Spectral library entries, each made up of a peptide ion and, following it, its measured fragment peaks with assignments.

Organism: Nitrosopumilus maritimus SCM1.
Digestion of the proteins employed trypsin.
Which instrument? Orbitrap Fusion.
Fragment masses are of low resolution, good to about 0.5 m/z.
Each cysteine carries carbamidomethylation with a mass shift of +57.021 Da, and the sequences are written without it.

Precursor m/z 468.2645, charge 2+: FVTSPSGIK
[
• 120.2=68%
• 121.1=5%
• 129.1=5% = y1-H2O
• 130.1=4%
• 136.2=3%
• 143.2=2%
• 147.2=6% = y1
• 155.1=4%
• 159.1=2%
• 173.2=2%
• 175.2=2%
• 185.2=2%
• 187.2=3%
• 201.2=3%
• 203.2=5%
• 219.2=85% = a2
• 220.2=12%
• 223.2=4%
• 231.2=2%
• 242.2=3%
• 247.2=17% = b2
• 248.2=3%
• 251.2=4%
• 260.2=2% = y2
• 317.3=4% = y3
• 327.3=5%
• 348.3=2%
• 355.2=6%
• 373.3=2%
• 385.8=3%
• 386.3=3% = y4-H2O
• 404.3=2% = y4
• 412.2=2%
• 414.3=2%
• 424.3=2%
• 430.2=2%
• 442.3=2%
• 456.3=3%
• 459.3=4%
• 459.8=2%
• 483.3=2% = y5-H2O
• 501.4=29% = y5
• 502.4=7% = y5 13C
• 504.3=2% = a5
• 515.3=2%
• 525.3=4%
• 543.3=4%
• 588.4=13% = y6
• 589.4=4% = y6 13C
• 619.4=2% = b6
• 628.4=2%
• 635.4=3%
• 645.4=2%
• 671.4=5% = y7-H2O
• 672.5=2%
• 686.4=2%
• 689.4=100% = y7
• 690.4=39% = y7 13C
• 699.4=4%
• 706.4=10%
• 770.5=3% = y8-H2O
• 788.5=9% = y8
• 789.5=5% = b8
• 837.5=2%
]
Probability correct: 99%

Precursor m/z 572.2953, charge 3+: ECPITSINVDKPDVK
[
• 147.1=40% = y1
• 159.1=16%
• 169.2=29%
• 173.2=30%
• 175.1=22%
• 183.2=71%
• 184.2=14%
• 211.1=33%
• 217.2=32%
• 219.1=45%
• 220.2=15%
• 228.2=18% = y2-H2O
• 244.1=31%
• 246.2=68% = y2
• 247.2=25%
• 251.1=25%
• 262.2=33% = a2
• 272.1=26% = b2-H2O
• 273.0=15%
• 290.1=34% = b2
• 303.2=14%
• 312.2=19%
• 397.7=18%
• 401.2=38% = b7++ or y7++
• 458.3=46% = y4
• 476.1=38% = y13+++
• 494.4=15%
• 530.3=18%
• 586.5=27% = y5
• 590.8=16%
• 591.3=13%
• 608.4=46% = y11++
• 608.9=44%
• 620.4=21% = b11-H2O++
• 629.4=18% = b11++
• 701.4=23% = y6
• 713.4=100% = y13++
• 713.9=76%
• 714.4=24%
• 722.4=13%
• 727.3=13%
• 732.5=13%
• 733.4=18%
• 735.4=17% = b13++
• 736.3=13%
• 740.5=40%
• 765.9=36%
• 772.5=23%
• 800.5=17% = y7
• 863.4=19%
• 864.5=30%
• 895.5=22%
• 896.5=57%
• 897.5=27%
• 914.6=40% = y8
• 915.5=23%
• 970.5=18%
• 971.6=14%
• 1027.6=13% = y9
• 1114.7=13% = y10
• 1180.7=20%
• 1181.7=14%
• 1215.7=44% = y11
• 1216.7=34% = y11 13C
]
Probability correct: 99%

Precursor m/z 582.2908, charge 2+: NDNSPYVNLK
[
• 120.1=56%
• 127.1=42%
• 129.1=72% = y1-H2O
• 130.1=19%
• 131.1=19%
• 136.2=21% = imm(Y)
• 147.1=23% = y1
• 173.2=23%
• 175.1=68%
• 185.1=20%
• 187.2=26%
• 199.1=25%
• 202.1=25% = a2
• 203.1=40%
• 215.1=32%
• 216.1=37%
• 230.1=50% = b2
• 233.2=98%
• 257.2=25%
• 260.2=19% = y2
• 261.2=44%
• 291.2=19%
• 298.2=19%
• 315.2=29%
• 327.2=23% = b3-NH3
• 369.3=19%
• 374.3=35% = y3
• 385.3=27%
• 405.3=34%
• 458.3=20%
• 473.3=24% = y4
• 499.3=34%
• 509.8=34%
• 517.3=22%
• 534.3=38%
• 565.3=19%
• 573.3=25% = prec-H2O++
• 573.8=41%
• 614.4=34%
• 636.4=31% = y5
• 647.4=100%
• 648.4=27%
• 714.5=90%
• 715.4=39%
• 722.3=49%
• 723.3=24%
• 733.5=76% = y6
• 734.5=24% = y6 13C
• 745.5=56%
• 746.4=34%
• 815.5=26%
• 820.5=32% = y7
• 821.5=20% = y7 13C
• 835.4=40%
• 849.5=19%
• 860.5=42%
• 861.4=26%
• 902.5=76%
• 903.5=43%
• 908.5=59%
• 934.5=22% = y8
• 935.5=24%
• 961.6=67%
• 962.5=37%
]
Probability correct: 99%

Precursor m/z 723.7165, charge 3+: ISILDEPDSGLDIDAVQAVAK
[
• 147.1=14% = y1
• 187.1=94%
• 188.1=13%
• 201.1=31% = b2
• 215.2=29%
• 218.1=17% = y2
• 229.1=19%
• 296.3=18% = b3-H2O
• 300.2=9% = y3-NH3
• 314.2=12% = b3
• 317.3=9% = y3
• 358.2=9%
• 370.2=12% = y4-H2O
• 388.3=16% = y4
• 399.3=12% = a4
• 411.1=9%
• 427.2=9% = b4
• 470.3=10%
• 516.4=28% = y5
• 540.3=26%
• 542.3=9% = b5
• 558.3=14%
• 581.3=9%
• 585.3=41%
• 586.3=18%
• 615.4=32% = y6
• 616.4=12% = y6 13C
• 653.4=9% = b6-H2O
• 671.4=19% = b6
• 672.4=9% = b6 13C
• 680.4=10%
• 686.4=40% = y7
• 687.4=18% = y7 13C
• 696.4=10%
• 714.4=10%
• 750.0=10% = y15++
• 750.4=12%
• 795.5=20%
• 796.4=10%
• 801.5=100% = y8
• 802.5=44% = y8 13C
• 803.5=11%
• 813.4=13%
• 814.5=17% = y16++
• 896.5=31% = y9-H2O
• 897.5=24%
• 898.5=14%
• 914.5=27% = y9
• 915.6=11% = y9 13C
• 1009.5=10% = b10-H2O
• 1010.5=11%
• 1027.5=12% = b10
• 1028.5=10%
• 1029.6=45% = y10
• 1029.9=12%
• 1030.7=34%
• 1043.6=25%
• 1044.6=12%
• 1144.7=11%
• 1231.7=60%
• 1232.6=54%
• 1233.7=20%
• 1255.6=21% = b12
• 1256.6=13% = b12 13C
]
Probability correct: 99%

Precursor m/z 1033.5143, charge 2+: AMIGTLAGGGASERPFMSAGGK
[
• 175.1=10% = a2
• 203.1=24% = b2
• 204.1=8%
• 254.1=8%
• 261.2=21% = y3
• 316.2=12% = b3
• 325.2=8%
• 332.2=11% = y4
• 343.2=20%
• 373.3=9% = b4
• 419.3=17% = y5
• 456.3=27% = b5-H2O
• 457.3=9% = b5-H2O 13C
• 474.3=39% = b5
• 527.4=13%
• 541.4=9%
• 545.3=10%
• 561.4=8%
• 569.4=18% = b6-H2O
• 570.3=8% = b6-H2O 13C
• 640.5=20% = b7-H2O
• 658.4=10% = b7
• 660.4=12%
• 704.9=9% = y15++
• 740.4=9% = y16++
• 740.9=13%
• 794.5=14% = y8
• 797.5=12%
• 847.5=15% = y18++
• 848.0=17%
• 876.0=33% = y19++
• 876.5=40%
• 877.0=21%
• 932.5=34% = y20++ or y9-H2O
• 933.0=47%
• 933.5=23%
• 950.6=16% = y9
• 951.4=10% = y9 13C
• 1016.6=11%
• 1024.6=10% = prec-H2O++
• 1025.1=46%
• 1025.6=24%
• 1166.6=16% = y11
• 1167.6=8% = y11 13C
• 1237.7=11% = y12
• 1272.7=12% = b14
• 1273.7=10% = b14 13C
• 1294.7=17% = y13
• 1295.7=9% = y13 13C
• 1351.7=26% = y14
• 1352.7=30% = b15-NH3
• 1353.7=8% = b15-NH3 13C
• 1408.8=100% = y15
• 1409.7=89% = y15 13C
• 1410.8=21%
• 1479.8=78% = y16
• 1480.8=73% = y16 13C
• 1481.7=20%
• 1592.9=22% = y17
• 1593.9=27% = y17 13C
• 1648.9=8%
• 1750.9=11% = y19
• 1751.9=21%
• 1807.0=8%
]
Probability correct: 99%

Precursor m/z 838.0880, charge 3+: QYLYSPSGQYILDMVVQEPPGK
[
• 157.1=8%
• 185.1=7%
• 228.1=7%
• 235.2=10%
• 263.1=9%
• 270.1=8%
• 301.2=19% = y3
• 342.3=7%
• 357.3=7%
• 360.2=8%
• 370.2=9%
• 388.2=8% = b3-NH3
• 398.3=100% = y4
• 399.3=23% = y4 13C
• 405.3=13% = b3
• 457.2=8%
• 505.3=7%
• 509.3=12% = y5-H2O
• 527.4=11% = y5
• 528.3=7%
• 551.3=7% = b4-NH3
• 568.4=7% = b4
• 594.4=8% = b10++
• 594.8=10%
• 620.3=8%
• 637.3=15% = b5-H2O or y6-H2O
• 638.4=12%
• 639.3=7%
• 646.3=9%
• 655.4=24% = y6 or b5
• 662.3=11%
• 666.5=8%
• 733.4=9%
• 754.4=28% = y7
• 755.4=20%
• 827.2=7%
• 853.5=15% = y8
• 854.5=8% = y8 13C
• 874.5=12%
• 875.5=7%
• 878.5=13% = b8-H2O
• 879.5=16%
• 880.5=7%
• 961.5=20%
• 962.5=8%
• 963.5=7%
• 984.7=8% = y9
• 985.5=7%
• 992.5=8%
• 1006.5=10% = b9-H2O
• 1024.5=24% = b9
• 1025.6=11% = b9 13C
• 1099.6=19% = y10
• 1100.6=14% = y10 13C
• 1101.5=7%
• 1106.6=7% = b19++
• 1170.6=11% = b10-NH3
• 1171.5=7% = b10-NH3 13C
• 1187.5=9% = b10
• 1188.6=12%
• 1212.7=17% = y11
• 1213.7=10% = y11 13C
• 1300.7=8% = b11
• 1301.7=7% = b11 13C
]
Probability correct: 99%